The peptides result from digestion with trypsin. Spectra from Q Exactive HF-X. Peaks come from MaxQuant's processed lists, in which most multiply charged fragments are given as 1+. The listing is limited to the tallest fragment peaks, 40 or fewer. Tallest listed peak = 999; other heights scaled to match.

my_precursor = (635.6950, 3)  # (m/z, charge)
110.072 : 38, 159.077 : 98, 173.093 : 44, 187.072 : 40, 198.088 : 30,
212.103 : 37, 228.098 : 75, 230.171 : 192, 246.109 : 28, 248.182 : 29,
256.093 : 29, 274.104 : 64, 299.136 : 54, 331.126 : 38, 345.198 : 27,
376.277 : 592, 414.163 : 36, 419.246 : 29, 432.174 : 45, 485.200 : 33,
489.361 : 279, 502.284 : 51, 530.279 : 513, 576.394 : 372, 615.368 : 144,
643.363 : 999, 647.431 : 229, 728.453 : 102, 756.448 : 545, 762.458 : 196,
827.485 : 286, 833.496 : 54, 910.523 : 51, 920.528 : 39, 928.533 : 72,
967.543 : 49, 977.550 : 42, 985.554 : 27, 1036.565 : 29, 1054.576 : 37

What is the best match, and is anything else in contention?
(+229.16)-DGQLIATGSADASIK(+229.16)
ID confidence: 99%

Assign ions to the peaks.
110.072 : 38 ?, 159.077 : 98 internal TG, 173.093 : 44 internal AT, 187.072 : 40 internal AD, 198.088 : 30 ?,
212.103 : 37 ?, 228.098 : 75 internal TGS-H2O, 230.171 : 192 tag ion, 246.109 : 28 internal TGS, 248.182 : 29 ?,
256.093 : 29 internal SAD-H2O, 274.104 : 64 internal SAD, 299.136 : 54 ?, 331.126 : 38 internal GSAD, 345.198 : 27 b1+,
376.277 : 592 y1+, 414.163 : 36 ?, 419.246 : 29 ?, 432.174 : 45 ?, 485.200 : 33 ?,
489.361 : 279 y2+, 502.284 : 51 a3+, 530.279 : 513 b3+, 576.394 : 372 y3+, 615.368 : 144 a4+,
643.363 : 999 b4+, 647.431 : 229 y4+, 728.453 : 102 a5+, 756.448 : 545 b5+, 762.458 : 196 y5+,
827.485 : 286 b6+, 833.496 : 54 y6+, 910.523 : 51 b7-H2O+, 920.528 : 39 y7+, 928.533 : 72 b7+,
967.543 : 49 b8-H2O+, 977.550 : 42 y8+, 985.554 : 27 b8+, 1036.565 : 29 ?, 1054.576 : 37 b9-H2O+

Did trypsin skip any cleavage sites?
None present.